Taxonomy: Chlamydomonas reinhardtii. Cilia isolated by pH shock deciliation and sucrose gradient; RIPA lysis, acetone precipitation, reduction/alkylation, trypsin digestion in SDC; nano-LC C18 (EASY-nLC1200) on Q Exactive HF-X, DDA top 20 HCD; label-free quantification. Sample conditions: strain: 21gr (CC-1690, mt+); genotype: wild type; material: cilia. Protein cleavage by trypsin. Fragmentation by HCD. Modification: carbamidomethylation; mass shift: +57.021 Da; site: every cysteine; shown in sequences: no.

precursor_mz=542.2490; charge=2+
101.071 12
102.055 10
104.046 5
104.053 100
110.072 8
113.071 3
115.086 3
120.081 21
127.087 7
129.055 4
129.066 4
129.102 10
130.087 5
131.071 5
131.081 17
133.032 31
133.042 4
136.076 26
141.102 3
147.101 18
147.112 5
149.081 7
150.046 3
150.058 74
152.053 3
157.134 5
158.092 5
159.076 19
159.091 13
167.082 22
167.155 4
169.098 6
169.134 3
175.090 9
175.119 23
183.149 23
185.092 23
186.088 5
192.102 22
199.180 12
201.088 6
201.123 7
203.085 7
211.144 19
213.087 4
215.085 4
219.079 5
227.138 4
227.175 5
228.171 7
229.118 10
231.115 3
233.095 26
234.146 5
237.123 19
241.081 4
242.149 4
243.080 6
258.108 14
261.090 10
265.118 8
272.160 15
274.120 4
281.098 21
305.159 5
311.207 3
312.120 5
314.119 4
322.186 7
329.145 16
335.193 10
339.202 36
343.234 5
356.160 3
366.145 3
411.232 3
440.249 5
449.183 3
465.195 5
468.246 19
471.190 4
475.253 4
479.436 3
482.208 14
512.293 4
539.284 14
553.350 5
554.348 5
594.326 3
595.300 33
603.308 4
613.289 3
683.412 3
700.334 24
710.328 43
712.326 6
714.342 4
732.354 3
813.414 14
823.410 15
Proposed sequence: EMIDLCFR (highly likely, 90%)
Modifications: only the fixed ones; Precursor error: -5.0 ppm; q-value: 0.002; Protein: Uncharacterized protein (CHLRE_10g430700v5, A0A2K3D9U8); Location: 921-928; Organism: Chlamydomonas reinhardtii; Measured neutral mass: 1082.483 Da; Residues whose order the peaks leave open: E1-M2, L5-C6
What each peak is: 175.119 -> y1, 322.186 -> y2, 595.300 -> y4, 710.328 -> y5, 823.410 -> y6, 261.090 -> b2, 158.092 -> y1-NH3, 305.159 -> y2-NH3, 465.195 -> y3-NH3, 243.080 -> b2-H2O, 356.160 -> b3-H2O, 471.190 -> b4-H2O, 102.055 -> a1, 233.095 -> a2, 104.053 -> immonium M, 120.081 -> immonium F, 133.042 -> immonium C(cam)
Likely interfering peptide: SALISMFTSK (2+, m/z 542.79): 147.112 -> y1, 159.076 -> b2, 234.146 -> y2, 272.160 -> b3, 335.193 -> y3, 700.334 -> y6, 813.414 -> y7